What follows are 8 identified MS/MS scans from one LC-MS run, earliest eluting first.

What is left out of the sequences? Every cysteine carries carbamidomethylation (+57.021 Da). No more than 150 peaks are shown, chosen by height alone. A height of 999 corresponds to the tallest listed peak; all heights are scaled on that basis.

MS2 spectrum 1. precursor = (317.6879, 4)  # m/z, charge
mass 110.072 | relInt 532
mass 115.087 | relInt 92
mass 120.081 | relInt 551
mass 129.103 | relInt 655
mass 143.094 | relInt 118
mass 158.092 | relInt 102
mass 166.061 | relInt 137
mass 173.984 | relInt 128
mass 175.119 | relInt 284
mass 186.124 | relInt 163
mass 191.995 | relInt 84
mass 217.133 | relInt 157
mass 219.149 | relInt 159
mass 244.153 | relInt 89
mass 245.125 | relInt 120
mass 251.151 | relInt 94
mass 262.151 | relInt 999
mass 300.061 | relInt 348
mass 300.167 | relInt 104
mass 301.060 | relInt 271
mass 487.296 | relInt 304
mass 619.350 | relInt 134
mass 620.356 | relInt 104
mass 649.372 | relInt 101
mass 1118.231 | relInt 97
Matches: {"GKNVIHPFLSR": "99%"}
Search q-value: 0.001
Annotated peaks:
y1: 175.119
y2: 262.151
y5: 619.350
b2: 186.124
b3: 300.167
b6: 649.372
b6 3+: 217.133
y1-NH3: 158.092
y2-NH3: 245.125
internal-IH: 251.151
imm(H): 110.072
imm(F): 120.081
y5 isotope: 620.356

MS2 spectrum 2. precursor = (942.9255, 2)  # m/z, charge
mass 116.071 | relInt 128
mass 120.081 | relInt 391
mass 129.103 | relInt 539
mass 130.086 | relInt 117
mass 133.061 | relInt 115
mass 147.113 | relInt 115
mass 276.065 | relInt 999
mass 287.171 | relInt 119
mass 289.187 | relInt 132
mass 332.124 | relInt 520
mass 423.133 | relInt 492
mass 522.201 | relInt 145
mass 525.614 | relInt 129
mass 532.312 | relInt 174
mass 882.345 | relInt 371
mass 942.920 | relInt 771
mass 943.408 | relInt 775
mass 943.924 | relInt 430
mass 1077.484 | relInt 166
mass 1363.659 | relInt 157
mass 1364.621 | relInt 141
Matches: {"DCFVTGKWEDDKDAAK": "90%"}
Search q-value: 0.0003
Annotated peaks:
y1: 147.113
y3: 289.187
y5: 532.312
y9: 1077.484
y12: 1363.659
b2: 276.065
b3: 423.133
b4: 522.201
y1-H2O: 129.103
y1-NH3: 130.086
prec 2+: 942.920
internal-TGK: 287.171
imm(F): 120.081

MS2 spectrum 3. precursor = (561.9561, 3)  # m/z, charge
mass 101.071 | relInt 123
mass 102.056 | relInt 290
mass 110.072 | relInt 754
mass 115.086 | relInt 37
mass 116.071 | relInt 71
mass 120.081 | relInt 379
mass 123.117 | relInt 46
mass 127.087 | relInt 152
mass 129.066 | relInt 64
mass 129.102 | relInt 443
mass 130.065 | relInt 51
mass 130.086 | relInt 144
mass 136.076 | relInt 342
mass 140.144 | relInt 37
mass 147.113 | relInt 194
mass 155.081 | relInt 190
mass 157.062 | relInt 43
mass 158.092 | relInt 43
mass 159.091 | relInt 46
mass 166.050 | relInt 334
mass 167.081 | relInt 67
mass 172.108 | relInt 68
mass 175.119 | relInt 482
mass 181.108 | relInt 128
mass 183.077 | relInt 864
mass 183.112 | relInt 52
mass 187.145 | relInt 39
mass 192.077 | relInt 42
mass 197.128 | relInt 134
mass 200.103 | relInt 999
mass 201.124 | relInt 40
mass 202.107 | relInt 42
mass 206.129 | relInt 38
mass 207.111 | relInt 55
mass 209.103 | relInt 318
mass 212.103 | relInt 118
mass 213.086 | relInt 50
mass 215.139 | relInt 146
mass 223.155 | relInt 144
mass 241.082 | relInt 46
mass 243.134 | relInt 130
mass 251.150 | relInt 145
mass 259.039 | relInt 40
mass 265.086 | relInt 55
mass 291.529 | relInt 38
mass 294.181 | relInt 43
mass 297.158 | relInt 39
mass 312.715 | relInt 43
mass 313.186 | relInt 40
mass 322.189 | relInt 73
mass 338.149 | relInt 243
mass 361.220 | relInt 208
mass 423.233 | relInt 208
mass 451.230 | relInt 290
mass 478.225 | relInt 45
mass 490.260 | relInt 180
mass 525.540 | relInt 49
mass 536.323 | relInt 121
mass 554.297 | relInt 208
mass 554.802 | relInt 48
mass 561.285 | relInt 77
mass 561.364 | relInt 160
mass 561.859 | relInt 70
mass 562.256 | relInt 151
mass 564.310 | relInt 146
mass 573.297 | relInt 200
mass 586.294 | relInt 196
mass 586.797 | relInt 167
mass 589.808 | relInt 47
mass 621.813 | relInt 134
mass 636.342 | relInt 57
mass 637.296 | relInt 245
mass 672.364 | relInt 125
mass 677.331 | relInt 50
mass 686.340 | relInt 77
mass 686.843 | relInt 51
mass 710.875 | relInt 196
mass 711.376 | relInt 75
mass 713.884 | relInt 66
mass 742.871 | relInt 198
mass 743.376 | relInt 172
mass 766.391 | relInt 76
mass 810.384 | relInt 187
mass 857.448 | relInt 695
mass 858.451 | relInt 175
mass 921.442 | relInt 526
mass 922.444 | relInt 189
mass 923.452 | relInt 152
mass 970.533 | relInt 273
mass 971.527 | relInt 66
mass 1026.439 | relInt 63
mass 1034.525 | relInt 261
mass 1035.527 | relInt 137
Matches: {"AQLEAHLGQVM(+15.99)ESVR": "99%"}
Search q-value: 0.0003
Annotated peaks:
y1: 175.119
y3: 361.220
y4: 490.260
y5: 637.296
y8: 921.442
y9: 1034.525
y10 2+: 586.294
y11 2+: 621.813
y12 2+: 686.340
y13 2+: 742.871
b2: 200.103
b3: 313.186
y1-NH3: 158.092
y5-CH4SO: 573.297
y6-CH4SO: 672.364
y8-CH4SO: 857.448
y9-CH4SO: 970.533
y10-CH4SO 2+: 554.297
y12-H2O 2+: 677.331
y13-CH4SO 2+: 710.875
b2-NH3: 183.077
a2: 172.108
internal-LEAH: 451.230
imm(Q): 101.071
imm(E): 102.056
imm(H): 110.072
y10-CH4SO 2+ isotope: 554.802
y10 2+ isotope: 586.797
y12 2+ isotope: 686.843
y13-CH4SO 2+ isotope: 711.376
y13 2+ isotope: 743.376
y8-CH4SO isotope: 858.451
y8 isotope: 922.444
y8 2nd isotope: 923.452
y9-CH4SO isotope: 971.527
y9 isotope: 1035.527

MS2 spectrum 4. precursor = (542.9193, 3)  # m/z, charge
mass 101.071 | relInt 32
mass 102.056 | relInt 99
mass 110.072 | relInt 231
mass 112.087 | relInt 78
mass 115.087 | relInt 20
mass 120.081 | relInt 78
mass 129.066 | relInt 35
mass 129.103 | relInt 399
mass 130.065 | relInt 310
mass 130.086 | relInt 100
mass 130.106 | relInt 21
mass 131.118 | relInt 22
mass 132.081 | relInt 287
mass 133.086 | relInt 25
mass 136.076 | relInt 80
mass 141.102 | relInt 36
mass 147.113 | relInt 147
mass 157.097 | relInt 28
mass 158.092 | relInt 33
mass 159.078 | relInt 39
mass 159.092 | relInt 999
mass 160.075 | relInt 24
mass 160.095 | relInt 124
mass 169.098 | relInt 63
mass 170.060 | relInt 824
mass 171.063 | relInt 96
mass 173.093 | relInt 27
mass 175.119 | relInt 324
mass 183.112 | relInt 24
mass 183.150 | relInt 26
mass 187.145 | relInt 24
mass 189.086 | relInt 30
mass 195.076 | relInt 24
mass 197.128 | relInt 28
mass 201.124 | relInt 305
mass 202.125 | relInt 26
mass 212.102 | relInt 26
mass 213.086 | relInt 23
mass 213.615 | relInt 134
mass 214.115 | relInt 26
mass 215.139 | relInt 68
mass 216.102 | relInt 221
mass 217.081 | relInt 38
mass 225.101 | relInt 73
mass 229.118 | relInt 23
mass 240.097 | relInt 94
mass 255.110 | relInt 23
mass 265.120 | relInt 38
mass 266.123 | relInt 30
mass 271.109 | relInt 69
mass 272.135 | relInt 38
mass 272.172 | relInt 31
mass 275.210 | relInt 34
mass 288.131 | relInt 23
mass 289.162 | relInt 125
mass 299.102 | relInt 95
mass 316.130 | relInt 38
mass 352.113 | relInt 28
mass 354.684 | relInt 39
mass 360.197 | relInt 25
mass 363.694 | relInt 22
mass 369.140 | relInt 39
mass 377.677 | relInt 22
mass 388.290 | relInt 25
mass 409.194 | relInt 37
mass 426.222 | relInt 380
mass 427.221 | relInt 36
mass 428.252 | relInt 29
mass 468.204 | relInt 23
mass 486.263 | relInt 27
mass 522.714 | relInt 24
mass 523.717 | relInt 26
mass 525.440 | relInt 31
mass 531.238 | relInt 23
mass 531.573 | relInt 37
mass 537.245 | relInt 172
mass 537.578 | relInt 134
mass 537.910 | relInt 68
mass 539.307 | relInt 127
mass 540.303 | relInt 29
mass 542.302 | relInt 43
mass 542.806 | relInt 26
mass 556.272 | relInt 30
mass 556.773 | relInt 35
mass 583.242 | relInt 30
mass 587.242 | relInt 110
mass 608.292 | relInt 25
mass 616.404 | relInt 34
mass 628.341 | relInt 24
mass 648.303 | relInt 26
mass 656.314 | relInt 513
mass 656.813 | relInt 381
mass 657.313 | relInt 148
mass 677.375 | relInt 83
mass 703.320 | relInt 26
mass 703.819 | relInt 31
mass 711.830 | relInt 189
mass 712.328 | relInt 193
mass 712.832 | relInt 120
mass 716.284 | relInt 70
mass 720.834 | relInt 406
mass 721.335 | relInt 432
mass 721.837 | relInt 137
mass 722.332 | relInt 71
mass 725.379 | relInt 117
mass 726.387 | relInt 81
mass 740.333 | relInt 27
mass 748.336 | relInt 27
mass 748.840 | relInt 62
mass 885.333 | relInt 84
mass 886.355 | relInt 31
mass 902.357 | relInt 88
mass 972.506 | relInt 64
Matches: {"WEAERDDWLHNR": "99%"}
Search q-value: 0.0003
Annotated peaks:
y1: 175.119
y2: 289.162
y3: 426.222
y3 2+: 213.615
y4: 539.307
y5: 725.379
y8 2+: 556.272
y10 2+: 656.314
y11 2+: 720.834
b2: 316.130
b7: 902.357
y1-NH3: 158.092
y2-NH3: 272.135
y3-NH3: 409.194
y5-NH3 2+: 354.684
y11-H2O 2+: 711.830
y11-NH3 2+: 712.328
b7-NH3: 885.333
a2: 288.131
prec-NH3 3+: 537.245
imm(E): 102.056
imm(H): 110.072
imm(R-NH3): 112.087
imm(W): 159.092
imm(W) isotope: 160.095
y3 2+ isotope: 214.115
y3 isotope: 427.221
prec-NH3 3+ isotope: 537.578
prec-NH3 3+ 2nd isotope: 537.910
y8 2+ isotope: 556.773
y10 2+ isotope: 656.813
y10 2+ 2nd isotope: 657.313
y11-NH3 2+ isotope: 712.832
y11 2+ isotope: 721.335
y11 2+ 2nd isotope: 721.837
y11 2+ 3rd isotope: 722.332
y5 isotope: 726.387

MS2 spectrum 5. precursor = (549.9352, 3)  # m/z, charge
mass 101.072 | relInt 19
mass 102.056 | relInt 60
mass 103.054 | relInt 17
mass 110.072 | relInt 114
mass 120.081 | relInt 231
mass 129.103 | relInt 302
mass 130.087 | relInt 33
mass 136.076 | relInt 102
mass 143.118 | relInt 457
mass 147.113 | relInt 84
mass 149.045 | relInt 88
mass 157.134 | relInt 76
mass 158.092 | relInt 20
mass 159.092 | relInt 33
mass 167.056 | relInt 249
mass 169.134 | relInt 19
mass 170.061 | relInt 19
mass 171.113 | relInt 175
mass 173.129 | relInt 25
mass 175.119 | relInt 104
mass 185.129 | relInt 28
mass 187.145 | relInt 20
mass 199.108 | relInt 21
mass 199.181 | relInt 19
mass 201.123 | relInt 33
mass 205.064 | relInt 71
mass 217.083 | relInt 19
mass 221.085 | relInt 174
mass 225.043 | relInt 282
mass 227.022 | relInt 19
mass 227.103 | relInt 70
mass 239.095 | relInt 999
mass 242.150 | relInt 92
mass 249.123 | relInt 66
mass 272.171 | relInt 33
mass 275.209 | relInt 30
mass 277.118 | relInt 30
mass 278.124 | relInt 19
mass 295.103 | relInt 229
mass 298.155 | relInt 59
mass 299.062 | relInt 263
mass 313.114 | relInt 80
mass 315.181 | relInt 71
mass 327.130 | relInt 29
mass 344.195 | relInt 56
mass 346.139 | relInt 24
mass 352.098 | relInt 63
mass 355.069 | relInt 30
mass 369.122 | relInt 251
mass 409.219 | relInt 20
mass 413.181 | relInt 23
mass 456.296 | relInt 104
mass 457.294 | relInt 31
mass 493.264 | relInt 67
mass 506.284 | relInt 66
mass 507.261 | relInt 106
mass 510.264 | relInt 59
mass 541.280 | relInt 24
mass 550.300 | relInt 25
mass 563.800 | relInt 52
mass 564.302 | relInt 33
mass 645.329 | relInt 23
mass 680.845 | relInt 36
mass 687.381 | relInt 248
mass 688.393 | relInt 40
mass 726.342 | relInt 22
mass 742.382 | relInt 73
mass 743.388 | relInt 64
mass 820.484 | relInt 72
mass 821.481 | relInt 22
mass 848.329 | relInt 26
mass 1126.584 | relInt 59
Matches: {"GIGM(+15.99)M(+15.99)PNDIPEWKK": "90%"}
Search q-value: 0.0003
Annotated peaks:
y1: 147.113
y2: 275.209
y5: 687.381
y5 2+: 344.195
y9: 1126.584
y9 2+: 563.800
b2: 171.113
b8: 848.329
y1-H2O: 129.103
y1-NH3: 130.087
a2: 143.118
imm(E): 102.056
imm(W): 159.092
y9 2+ isotope: 564.302

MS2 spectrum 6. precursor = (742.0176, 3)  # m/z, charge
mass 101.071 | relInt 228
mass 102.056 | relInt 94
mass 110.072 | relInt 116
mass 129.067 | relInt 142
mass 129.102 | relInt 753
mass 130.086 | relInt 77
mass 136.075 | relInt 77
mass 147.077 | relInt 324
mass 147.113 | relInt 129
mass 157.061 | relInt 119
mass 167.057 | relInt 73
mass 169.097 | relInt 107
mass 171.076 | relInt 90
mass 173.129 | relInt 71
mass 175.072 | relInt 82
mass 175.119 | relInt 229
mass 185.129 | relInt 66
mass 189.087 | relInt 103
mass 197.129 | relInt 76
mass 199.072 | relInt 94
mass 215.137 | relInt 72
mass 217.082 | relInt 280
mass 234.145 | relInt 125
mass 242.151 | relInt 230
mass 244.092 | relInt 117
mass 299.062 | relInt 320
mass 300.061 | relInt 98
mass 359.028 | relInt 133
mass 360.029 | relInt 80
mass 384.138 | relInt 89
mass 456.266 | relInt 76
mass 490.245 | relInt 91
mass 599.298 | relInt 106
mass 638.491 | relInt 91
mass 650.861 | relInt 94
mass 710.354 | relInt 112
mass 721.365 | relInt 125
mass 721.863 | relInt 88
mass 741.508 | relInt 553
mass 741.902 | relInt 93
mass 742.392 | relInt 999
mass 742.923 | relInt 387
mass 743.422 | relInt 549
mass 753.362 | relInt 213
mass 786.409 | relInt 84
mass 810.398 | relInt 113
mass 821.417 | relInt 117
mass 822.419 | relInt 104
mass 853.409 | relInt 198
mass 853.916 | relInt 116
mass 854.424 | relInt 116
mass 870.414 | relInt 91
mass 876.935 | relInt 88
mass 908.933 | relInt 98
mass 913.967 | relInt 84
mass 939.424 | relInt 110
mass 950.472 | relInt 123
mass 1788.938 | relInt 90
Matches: {"SSSEQSLTEM(+15.99)WRPNNNLSK": "90%"}
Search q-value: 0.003
Annotated peaks:
y1: 147.113
y2: 234.145
y7: 786.409
y12 2+: 753.362
b2: 175.072
y1-H2O: 129.102
y1-NH3: 130.086
y12-CH4SO 2+: 721.365
y15-NH3 2+: 908.933
b2-H2O: 157.061
b3-H2O: 244.092
a2: 147.077
imm(Q): 101.071
imm(E): 102.056
y12-CH4SO 2+ isotope: 721.863

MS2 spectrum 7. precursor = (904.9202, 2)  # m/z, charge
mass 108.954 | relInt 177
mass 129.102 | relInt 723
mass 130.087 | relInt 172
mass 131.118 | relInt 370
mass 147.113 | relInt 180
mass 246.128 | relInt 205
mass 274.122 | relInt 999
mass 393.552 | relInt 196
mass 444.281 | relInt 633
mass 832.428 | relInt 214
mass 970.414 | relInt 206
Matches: {"ICLDEAQM(+15.99)VECPTVK": "90%"}
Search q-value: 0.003
Annotated peaks:
y1: 147.113
y4: 444.281
y7: 832.428
b2: 274.122
y1-H2O: 129.102
y1-NH3: 130.087
a2: 246.128

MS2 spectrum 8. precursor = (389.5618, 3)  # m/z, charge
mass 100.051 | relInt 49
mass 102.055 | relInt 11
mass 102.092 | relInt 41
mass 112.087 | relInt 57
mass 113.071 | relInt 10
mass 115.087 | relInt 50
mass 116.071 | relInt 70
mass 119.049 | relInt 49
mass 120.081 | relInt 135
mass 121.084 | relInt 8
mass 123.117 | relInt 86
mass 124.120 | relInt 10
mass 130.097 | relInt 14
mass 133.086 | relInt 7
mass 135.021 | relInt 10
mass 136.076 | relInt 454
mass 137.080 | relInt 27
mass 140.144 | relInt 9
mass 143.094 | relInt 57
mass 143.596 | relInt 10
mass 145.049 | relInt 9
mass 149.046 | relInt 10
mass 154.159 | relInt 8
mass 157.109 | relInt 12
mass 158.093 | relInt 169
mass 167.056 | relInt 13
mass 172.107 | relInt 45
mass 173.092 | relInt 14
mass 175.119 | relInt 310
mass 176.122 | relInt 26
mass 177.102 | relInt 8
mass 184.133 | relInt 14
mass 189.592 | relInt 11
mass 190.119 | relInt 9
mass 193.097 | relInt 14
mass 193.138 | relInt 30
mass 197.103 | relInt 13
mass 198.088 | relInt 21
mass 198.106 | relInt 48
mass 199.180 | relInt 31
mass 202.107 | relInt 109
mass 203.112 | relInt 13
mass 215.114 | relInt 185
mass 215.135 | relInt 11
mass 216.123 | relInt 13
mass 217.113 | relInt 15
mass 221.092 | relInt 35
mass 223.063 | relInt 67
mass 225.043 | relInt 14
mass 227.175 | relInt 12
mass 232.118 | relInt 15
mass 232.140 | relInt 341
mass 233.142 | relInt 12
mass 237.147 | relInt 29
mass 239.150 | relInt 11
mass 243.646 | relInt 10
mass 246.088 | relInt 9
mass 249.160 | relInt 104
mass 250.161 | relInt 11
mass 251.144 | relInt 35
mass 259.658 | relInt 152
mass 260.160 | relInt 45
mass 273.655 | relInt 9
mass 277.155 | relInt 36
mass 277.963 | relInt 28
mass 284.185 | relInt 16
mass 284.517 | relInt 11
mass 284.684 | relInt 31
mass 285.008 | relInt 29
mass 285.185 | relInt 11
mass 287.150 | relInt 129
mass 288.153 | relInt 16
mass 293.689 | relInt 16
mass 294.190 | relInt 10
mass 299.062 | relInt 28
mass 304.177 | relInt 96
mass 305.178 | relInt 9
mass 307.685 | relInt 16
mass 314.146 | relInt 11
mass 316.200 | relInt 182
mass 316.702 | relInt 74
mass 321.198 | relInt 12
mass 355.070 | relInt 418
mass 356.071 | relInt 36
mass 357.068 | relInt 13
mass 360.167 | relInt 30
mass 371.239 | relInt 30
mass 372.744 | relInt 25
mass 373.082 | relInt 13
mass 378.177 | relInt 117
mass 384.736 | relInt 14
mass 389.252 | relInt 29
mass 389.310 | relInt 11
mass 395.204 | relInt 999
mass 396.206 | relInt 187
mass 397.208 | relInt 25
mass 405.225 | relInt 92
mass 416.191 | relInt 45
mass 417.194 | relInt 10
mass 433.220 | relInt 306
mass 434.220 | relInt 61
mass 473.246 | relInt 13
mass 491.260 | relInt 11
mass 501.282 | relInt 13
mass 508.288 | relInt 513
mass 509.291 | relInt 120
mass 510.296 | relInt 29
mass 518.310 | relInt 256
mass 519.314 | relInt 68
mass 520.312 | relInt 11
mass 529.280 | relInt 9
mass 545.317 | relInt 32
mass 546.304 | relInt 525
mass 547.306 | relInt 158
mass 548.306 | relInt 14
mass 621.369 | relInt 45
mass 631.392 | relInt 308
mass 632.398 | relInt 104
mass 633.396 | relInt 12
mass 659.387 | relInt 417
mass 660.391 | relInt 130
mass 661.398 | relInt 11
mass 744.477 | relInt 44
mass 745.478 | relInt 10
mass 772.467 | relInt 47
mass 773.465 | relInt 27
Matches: {"FRELLLYGR": "99%"}
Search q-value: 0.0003
Annotated peaks:
y1: 175.119
y2: 232.140
y3: 395.204
y3 2+: 198.106
y4: 508.288
y5: 621.369
b2: 304.177
b3: 433.220
b3 2+: 217.113
b4: 546.304
b4 2+: 273.655
b5: 659.387
b6: 772.467
y1-H2O: 157.109
y1-NH3: 158.093
y2-NH3: 215.114
y3-NH3: 378.177
y3-NH3 2+: 189.592
y4-NH3: 491.260
b2-NH3: 287.150
b3-NH3: 416.191
b4-NH3: 529.280
a3: 405.225
a4: 518.310
a5: 631.392
a6: 744.477
internal-YG-CO: 193.097
internal-LL-CO: 199.180
internal-YG: 221.092
internal-LL: 227.175
internal-LY-CO: 249.160
internal-LY: 277.155
imm(E): 102.055
imm(R-NH3): 112.087
imm(F): 120.081
imm(Y): 136.076
imm(F) isotope: 121.084
imm(Y) isotope: 137.080
y1 isotope: 176.122
y2 isotope: 233.142
internal-LY-CO isotope: 250.161
b2-NH3 isotope: 288.153
b2 isotope: 305.178
y3 isotope: 396.206
y3 2nd isotope: 397.208
b3-NH3 isotope: 417.194
b3 isotope: 434.220
y4 isotope: 509.291
y4 2nd isotope: 510.296
a4 isotope: 519.314
a4 2nd isotope: 520.312
b4 isotope: 547.306
b4 2nd isotope: 548.306
a5 isotope: 632.398
a5 2nd isotope: 633.396
b5 isotope: 660.391
b5 2nd isotope: 661.398
a6 isotope: 745.478
b6 isotope: 773.465

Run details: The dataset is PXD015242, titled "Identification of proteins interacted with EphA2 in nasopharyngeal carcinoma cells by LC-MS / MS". Taxon: Homo sapiens. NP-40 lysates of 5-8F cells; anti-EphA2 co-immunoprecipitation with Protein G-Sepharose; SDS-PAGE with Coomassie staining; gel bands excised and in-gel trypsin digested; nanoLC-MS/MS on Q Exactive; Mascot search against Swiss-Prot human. Sample conditions: strain: 5-8F nasopharyngeal carcinoma cell line; material: cell lysate; health: nasopharyngeal carcinoma; extract: anti-EphA2 co-immunoprecipitate, SDS-PAGE in-gel tryptic digest. The digestion used trypsin. Instrument used: Q Exactive. Fragmentation used: HCD.